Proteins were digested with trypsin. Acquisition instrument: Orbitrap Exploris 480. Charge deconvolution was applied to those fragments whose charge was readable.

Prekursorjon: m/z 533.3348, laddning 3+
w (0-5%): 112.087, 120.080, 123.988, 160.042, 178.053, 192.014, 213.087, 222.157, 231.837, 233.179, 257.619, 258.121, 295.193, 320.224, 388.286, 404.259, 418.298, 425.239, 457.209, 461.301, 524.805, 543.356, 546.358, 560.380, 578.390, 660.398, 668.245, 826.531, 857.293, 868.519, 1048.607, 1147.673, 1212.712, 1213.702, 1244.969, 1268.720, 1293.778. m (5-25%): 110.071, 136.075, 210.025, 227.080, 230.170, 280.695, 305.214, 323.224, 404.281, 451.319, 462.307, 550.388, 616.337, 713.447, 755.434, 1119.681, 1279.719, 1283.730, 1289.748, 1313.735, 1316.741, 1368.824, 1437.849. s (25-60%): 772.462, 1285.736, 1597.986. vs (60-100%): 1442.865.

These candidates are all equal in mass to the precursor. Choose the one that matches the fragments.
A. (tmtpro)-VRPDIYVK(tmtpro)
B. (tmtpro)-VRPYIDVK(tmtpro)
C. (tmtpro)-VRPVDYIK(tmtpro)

A - (tmtpro)-VRPDIYVK(tmtpro).

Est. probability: 0.99
Peak labels: 772.462 (b4), 1597.986 (prec), 451.319 (y1), 755.434 (b4-NH3), 305.214 (tag ion), 136.075 (imm Y), 1119.681 (a7), 280.695 (b2^2), 550.388 (y2), 713.447 (y3), 404.281 (b1), 1048.607 (b6), 543.356 (b2-NH3), 1147.673 (b7), 524.805 (b6^2), 868.519 (b5-NH3), 112.087 (imm R-NH3), 560.380 (b2), 826.531 (y4)